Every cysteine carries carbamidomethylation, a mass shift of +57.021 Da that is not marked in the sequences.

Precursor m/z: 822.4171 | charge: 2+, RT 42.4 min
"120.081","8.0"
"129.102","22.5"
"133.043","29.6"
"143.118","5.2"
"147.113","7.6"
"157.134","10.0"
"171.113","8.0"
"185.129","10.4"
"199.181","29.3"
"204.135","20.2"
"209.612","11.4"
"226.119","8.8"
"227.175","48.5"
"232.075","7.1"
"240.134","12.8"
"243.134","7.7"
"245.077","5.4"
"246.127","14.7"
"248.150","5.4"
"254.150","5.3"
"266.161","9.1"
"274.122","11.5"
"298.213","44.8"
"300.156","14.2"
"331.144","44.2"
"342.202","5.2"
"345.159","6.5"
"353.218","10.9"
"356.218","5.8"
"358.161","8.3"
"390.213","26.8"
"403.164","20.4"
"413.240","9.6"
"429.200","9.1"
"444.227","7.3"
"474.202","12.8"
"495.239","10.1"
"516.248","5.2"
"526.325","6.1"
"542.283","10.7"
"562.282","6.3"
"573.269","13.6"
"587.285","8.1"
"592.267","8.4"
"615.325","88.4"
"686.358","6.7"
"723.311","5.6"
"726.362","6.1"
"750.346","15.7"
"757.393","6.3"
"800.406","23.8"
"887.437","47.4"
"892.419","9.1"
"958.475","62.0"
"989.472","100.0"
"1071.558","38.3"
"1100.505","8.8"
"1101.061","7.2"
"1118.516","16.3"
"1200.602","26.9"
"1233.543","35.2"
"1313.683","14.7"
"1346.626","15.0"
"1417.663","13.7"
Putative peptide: VACLELASGQPQWGK
Chance of being right: 99%
Modifications: only the fixed ones
Elemental formula: C72H114N20O22S
Precursor mass error: +3.6 ppm
Share of listed intensity explained: 49%
Backbone bonds with an ion: 11 of 14
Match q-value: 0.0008
Source protein: Outer membrane protein assembly factor BamB (bamB, Q0K965)
Precursor neutral mass: 1642.820 Da
Residues whose order the peaks leave open: V1-A2, G9-Q10, P11-Q12
Ion assignments: 147.113 [y(1)]; 204.135 [y(2)]; 390.213 [y(3)]; 615.325 [y(5)]; 800.406 [y(7)]; 887.437 [y(8)]; 958.475 [y(9)]; 1071.558 [y(10)]; 1200.602 [y(11)]; 1313.683 [y(12)]; 171.113 [b(2)]; 331.144 [b(3)]; 444.227 [b(4)]; 573.269 [b(5)]; 686.358 [b(6)]; 757.393 [b(7)]; 129.102 [y(1)-H2O]; 726.362 [y(6)-NH3]; 143.118 [a(2)]; 345.159 [ACL internal]; 356.218 [LEL internal]; 403.164 [CLE internal]; 474.202 [ACLE internal]; 516.248 [CLEL internal]; 133.043 [imm C(cam)]

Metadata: The sample was obtained from Cupriavidus necator H16. Peptides were generated by digestion with trypsin. Instrument used: Q Exactive HF. Fragmentation used: HCD.